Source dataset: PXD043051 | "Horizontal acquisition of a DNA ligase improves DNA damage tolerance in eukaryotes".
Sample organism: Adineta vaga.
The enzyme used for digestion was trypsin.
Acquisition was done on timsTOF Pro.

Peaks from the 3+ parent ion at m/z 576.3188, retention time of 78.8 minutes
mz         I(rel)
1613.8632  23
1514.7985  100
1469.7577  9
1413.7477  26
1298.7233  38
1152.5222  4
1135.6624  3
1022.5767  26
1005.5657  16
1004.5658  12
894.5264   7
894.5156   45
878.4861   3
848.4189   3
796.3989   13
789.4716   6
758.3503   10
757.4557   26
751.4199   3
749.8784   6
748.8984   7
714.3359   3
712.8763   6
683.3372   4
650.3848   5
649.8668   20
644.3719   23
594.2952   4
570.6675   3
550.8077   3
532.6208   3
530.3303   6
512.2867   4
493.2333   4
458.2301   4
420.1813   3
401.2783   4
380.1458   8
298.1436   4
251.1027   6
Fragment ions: int TDY = 380.15; int TDYL = 493.23; y4 = 530.33; y5 = 644.37; y10^2 = 649.87; y12-H2O^2 = 748.90; y6 = 757.46; y7 = 894.52; y8-H2O = 1004.57; y8 = 1022.58; y9 = 1135.66; y10 = 1298.72; y11 = 1413.75; y12 = 1514.80; y13 = 1613.86
Assignment: IVTDYLQHLNELIR
Confidence: 0.99
Molecular formula: C78H127N21O23 | Theoretical neutral mass: 1725.9414 Da | Mass error: -3.9 ppm | Cleavages seen: 10 of 13